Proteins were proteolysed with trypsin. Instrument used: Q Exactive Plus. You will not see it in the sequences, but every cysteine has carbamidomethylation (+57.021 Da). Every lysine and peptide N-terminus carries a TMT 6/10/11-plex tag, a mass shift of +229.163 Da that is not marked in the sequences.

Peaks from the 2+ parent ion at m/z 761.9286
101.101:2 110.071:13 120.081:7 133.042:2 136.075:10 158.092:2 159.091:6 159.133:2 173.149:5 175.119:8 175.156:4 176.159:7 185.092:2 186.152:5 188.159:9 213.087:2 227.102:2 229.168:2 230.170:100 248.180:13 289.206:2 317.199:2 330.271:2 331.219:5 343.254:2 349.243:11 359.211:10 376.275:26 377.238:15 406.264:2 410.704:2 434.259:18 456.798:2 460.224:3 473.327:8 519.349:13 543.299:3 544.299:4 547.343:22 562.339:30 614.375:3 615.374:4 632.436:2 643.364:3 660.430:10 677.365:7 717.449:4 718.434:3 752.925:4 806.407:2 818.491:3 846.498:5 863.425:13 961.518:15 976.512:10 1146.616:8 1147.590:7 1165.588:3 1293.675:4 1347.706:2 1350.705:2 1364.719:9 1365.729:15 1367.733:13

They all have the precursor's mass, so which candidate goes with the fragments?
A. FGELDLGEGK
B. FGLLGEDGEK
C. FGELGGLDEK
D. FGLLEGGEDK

The answer is B. Looking at matched b and y ions, we get 7 for A, 15 for B, 5 for C and 11 for D.

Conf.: 99%
Annotation: 120.081 is F immonium; 230.170 is intact tag; 349.243 is a1; 376.275 is y1; 377.238 is b1; 406.264 is a2; 434.259 is b2; 519.349 is a3; 547.343 is b3; 562.339 is y3; 632.436 is a4; 660.430 is b4; 677.365 is y4; 717.449 is b5; 752.925 is precursor-H2O++; 806.407 is y5; 818.491 is a6; 846.498 is b6; 863.425 is y6; 961.518 is b7; 976.512 is y7; 1146.616 is y9; 1147.590 is b9